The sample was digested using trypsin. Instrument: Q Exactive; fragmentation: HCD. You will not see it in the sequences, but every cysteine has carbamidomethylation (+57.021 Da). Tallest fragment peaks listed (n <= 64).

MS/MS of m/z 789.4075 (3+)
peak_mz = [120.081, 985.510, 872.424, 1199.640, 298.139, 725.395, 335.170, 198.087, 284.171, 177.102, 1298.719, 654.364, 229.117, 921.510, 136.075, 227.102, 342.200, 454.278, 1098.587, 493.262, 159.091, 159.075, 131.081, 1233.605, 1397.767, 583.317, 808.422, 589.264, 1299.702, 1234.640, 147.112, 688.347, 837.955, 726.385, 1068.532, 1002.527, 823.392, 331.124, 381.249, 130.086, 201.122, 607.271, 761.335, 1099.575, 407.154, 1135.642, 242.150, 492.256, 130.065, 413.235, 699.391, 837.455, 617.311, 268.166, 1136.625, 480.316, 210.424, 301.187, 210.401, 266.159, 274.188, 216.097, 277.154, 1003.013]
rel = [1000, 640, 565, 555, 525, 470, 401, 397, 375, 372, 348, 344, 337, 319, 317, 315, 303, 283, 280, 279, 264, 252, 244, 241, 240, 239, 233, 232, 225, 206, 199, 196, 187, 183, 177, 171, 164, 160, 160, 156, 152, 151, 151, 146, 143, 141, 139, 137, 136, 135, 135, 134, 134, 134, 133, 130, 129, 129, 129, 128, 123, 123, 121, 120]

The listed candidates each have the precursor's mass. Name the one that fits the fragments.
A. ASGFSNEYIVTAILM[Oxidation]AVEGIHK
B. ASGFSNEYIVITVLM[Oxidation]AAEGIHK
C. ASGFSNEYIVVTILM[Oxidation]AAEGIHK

C - ASGFSNEYIVVTILM[Oxidation]AAEGIHK. Counting the matched b and y ions gives 11 for A, 16 for B and 18 for C.

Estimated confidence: 99%
Ion assignments:
y1: 147.11
y2: 284.17
y4: 454.28
y5: 583.32
y6: 654.36
y7: 725.40
y8: 872.42
y9: 985.51
y9²⁺: 493.26
y10: 1098.59
y11: 1199.64
y12: 1298.72
y13: 1397.77
y13²⁺: 699.39
y15²⁺: 837.46
y18²⁺: 1002.53
b2: 159.08
b3: 216.10
y1-NH3: 130.09
y2-H2O: 266.16
y9-CH4SO: 921.51
y11-CH4SO: 1135.64
b3-H2O: 198.09
a2: 131.08
internal-VT: 201.12
internal-YI: 277.15
internal-SNE: 331.12
internal-NEY: 407.15
imm. F: 120.08
imm. Y: 136.08
y15²⁺ 13C: 837.96